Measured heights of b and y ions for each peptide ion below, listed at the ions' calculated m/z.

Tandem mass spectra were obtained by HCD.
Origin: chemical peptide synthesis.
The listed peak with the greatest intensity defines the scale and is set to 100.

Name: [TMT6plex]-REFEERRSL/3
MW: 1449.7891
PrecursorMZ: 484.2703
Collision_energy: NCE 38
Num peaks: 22
132.102 6 y1
193.639 8 b1^2+
219.134 6 y2
258.161 11 b2^2+
266.172 28 y4^2+
330.693 100 y5^2+
331.695 6 b3^2+
375.235 11 y3
386.271 12 b1
395.214 4 y6^2+
396.216 16 b4^2+
460.737 15 b5^2+
468.749 26 y7^2+
515.314 10 b2
531.336 3 y4
533.270 6 y8^2+
538.788 16 b6^2+
616.839 8 b7^2+
660.379 5 y5
662.382 5 b3
791.425 25 b4
920.468 5 b5

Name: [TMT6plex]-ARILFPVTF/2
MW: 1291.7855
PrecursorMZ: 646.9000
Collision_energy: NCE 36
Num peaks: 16
166.086 15 y1
267.134 27 y2
342.242 7 b4^2+
415.776 28 b5^2+
457.308 5 b2
463.255 6 y4
464.303 100 b6^2+
513.837 43 b7^2+
564.361 20 b8^2+
570.393 2 b3
610.324 2 y5
683.477 11 b4
830.545 34 b5
927.598 6 b6
1026.666 19 b7
1127.714 2 b8

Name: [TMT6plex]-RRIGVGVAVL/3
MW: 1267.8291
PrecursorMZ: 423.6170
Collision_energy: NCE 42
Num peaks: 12
132.102 42 y1
231.170 6 y2
271.690 4 b2^2+
356.743 5 b4^2+
386.271 4 b1
406.277 7 b5^2+
434.788 100 b6^2+
484.322 69 b7^2+
519.840 17 b8^2+
868.568 5 b6
967.636 3 b7
1038.673 1 b8

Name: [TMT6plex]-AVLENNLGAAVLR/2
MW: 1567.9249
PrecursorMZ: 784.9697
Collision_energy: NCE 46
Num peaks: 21
175.119 63 y1
288.203 10 y2
301.207 100 b1
387.271 5 y3
400.276 65 b2
458.309 5 y4
513.360 44 b3
529.346 3 y5
586.367 9 y6
642.402 37 b4
699.451 6 y7
756.445 32 b5
813.494 5 y8
870.488 32 b6
927.537 9 y9
983.572 2 b7
1040.594 5 b8
1056.580 4 y10
1111.631 2 b9
1169.664 4 y11
1268.732 2 y12

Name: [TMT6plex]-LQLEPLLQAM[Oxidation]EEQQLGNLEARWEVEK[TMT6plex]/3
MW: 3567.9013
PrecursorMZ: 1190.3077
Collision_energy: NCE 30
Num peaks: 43
343.254 31 b1
376.276 33 y1
471.313 27 b2
505.318 12 y2
538.309 3 y6^2+
573.827 33 y7^2+
584.397 26 b3
604.387 14 y3
638.348 4 y8^2+
694.890 5 y9^2+
713.440 100 b4
733.429 5 y4
751.912 4 y10^2+
780.423 10 y11^2+
810.492 3 b5
836.965 6 y12^2+
900.994 5 y13^2+
919.509 10 y5
923.576 14 b6
965.023 20 y14^2+
1029.545 14 y15^2+
1036.660 17 b7
1094.066 6 y16^2+
1146.647 7 y7
1164.719 16 b8
1167.583 5 y17^2+
1203.102 10 y18^2+
1267.131 8 y19^2+
1275.689 4 y8
1323.673 7 y20^2+
1325.707 2 b21^2+
1382.792 4 b10
1428.742 40 y22^2+
1483.268 6 b23^2+
1493.263 10 y23^2+
1511.834 3 b11
1532.802 3 b24^2+
1549.805 6 y24^2+
1559.838 5 y11
1597.324 6 b25^2+
1613.834 5 y25^2+
1640.877 3 b12
1672.922 2 y12

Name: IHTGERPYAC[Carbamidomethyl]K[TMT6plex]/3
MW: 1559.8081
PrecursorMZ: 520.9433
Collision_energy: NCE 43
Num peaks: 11
251.150 44 b2
376.276 11 y1
434.233 8 y5^2+
512.284 10 y6^2+
536.306 15 y2
605.316 33 y8^2+
607.344 20 y3
655.840 100 y9^2+
724.369 4 y10^2+
770.407 7 y4
867.460 27 y5

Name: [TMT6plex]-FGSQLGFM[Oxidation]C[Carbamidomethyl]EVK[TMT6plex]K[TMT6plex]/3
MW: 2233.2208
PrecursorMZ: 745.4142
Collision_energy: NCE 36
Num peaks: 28
367.270 19 y2^2+
376.276 86 y1
377.239 56 b1
416.805 57 y3^2+
434.260 28 b2
481.326 31 y4^2+
521.292 34 b3
561.341 38 y5^2+
634.859 6 y6^2+
649.351 100 b4
708.393 4 y7^2+
733.534 45 y2
736.904 20 y8^2+
762.435 68 b5
793.446 8 y9^2+
819.456 82 b6
832.602 29 y3
857.475 3 y10^2+
900.991 3 y11^2+
929.502 22 y12^2+
929.983 22 b12^2+
966.525 52 b7
1121.675 30 y5
1268.711 2 y6
1402.633 3 b10
1472.801 4 y8
1857.997 18 y12
1858.960 19 b12

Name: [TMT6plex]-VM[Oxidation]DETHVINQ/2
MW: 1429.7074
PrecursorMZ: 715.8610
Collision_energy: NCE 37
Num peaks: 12
147.076 8 y1
261.119 18 y2
329.239 4 b1
479.729 100 b6^2+
529.263 34 b7^2+
585.805 5 b8^2+
591.301 10 b3
642.826 5 b9^2+
720.344 15 b4
821.391 61 b5
958.450 19 b6
1057.519 4 b7

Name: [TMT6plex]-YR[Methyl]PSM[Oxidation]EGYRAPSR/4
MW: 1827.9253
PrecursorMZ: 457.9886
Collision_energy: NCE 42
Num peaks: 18
175.119 70 y1
180.106 15 y3^2+
262.151 19 y2
282.179 21 b2^2+
293.675 13 y5^2+
359.204 100 y3
374.221 8 b4^2+
375.206 4 y6^2+
393.234 32 b1
403.717 69 y7^2+
430.241 83 y4
447.739 8 b5^2+
467.238 10 b9^3+
468.238 29 y8^2+
512.260 10 b6^2+
540.771 11 b7^2+
552.279 5 b12^3+
622.303 4 b8^2+

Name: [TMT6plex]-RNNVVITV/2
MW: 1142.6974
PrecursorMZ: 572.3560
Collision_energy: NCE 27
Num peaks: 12
118.086 3 y1
219.134 39 y2
332.218 5 y3
357.216 8 b4^2+
406.751 46 b5^2+
463.293 100 b6^2+
500.314 2 b2
513.817 91 b7^2+
713.426 4 b4
812.494 17 b5
925.578 19 b6
1026.626 2 b7